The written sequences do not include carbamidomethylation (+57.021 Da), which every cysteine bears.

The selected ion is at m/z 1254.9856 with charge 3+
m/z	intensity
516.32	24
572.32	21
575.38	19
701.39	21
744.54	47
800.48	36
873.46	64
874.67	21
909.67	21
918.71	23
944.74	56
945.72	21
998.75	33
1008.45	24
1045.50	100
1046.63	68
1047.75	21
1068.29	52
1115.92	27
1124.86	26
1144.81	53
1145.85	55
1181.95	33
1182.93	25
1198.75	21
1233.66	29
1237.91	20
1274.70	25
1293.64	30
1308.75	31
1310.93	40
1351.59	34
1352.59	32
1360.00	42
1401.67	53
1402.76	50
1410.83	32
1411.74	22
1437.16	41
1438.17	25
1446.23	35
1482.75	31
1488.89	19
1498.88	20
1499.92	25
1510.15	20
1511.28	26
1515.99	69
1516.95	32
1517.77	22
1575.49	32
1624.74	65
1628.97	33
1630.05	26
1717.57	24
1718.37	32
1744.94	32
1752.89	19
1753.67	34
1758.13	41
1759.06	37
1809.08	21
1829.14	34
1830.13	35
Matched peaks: y5 = 516.32; b7 = 701.39; y7 = 744.54; b8 = 800.48; y8 = 873.46; b18-H2O^2 = 909.67; b18^2 = 918.71; y9 = 944.74; y9 M+1 = 945.72; b10 = 998.75; y10 = 1045.50; y10 M+1 = 1046.63; b21^2 = 1068.29; b22-H2O^2 = 1115.92; b22^2 = 1124.86; y11 = 1144.81; b23^2 = 1181.95; b13 = 1308.75; b26^2 = 1360.00; y13 = 1401.67; y13 M+1 = 1402.76; b28^2 = 1446.23; y28^2 = 1482.75; y14-NH3 = 1498.88; b29^2 = 1510.15; y14 = 1515.99; y14 M+1 = 1516.95; b31^2 = 1624.74; y15 = 1628.97; y15 M+1 = 1630.05; y16 = 1758.13; y16 M+1 = 1759.06; b35^2 = 1809.08; y17 = 1829.14; y17 M+1 = 1830.13
ID: LN[Deamidated]GGAMRVPTPNVSLVDLVAELNQEVTAEEVNAALK, probability 0.25; or LNGGAMR[Deamidated]VPTPNVSLVDLVAELNQEVTAEEVNAALK, probability 0.15; or another sequence or form, probability 0.60

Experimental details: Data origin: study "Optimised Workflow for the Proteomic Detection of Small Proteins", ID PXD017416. This one is from Bacillus subtilis subsp. subtilis str. 168. Sample conditions: strain: 168 trp+; material: cells (intracellular proteins); extract: Lys-C digest; method: LTQ Orbitrap Elite, CID. The fragments were produced by CID. Fragments were measured at unit resolution, so match them within 0.5 m/z.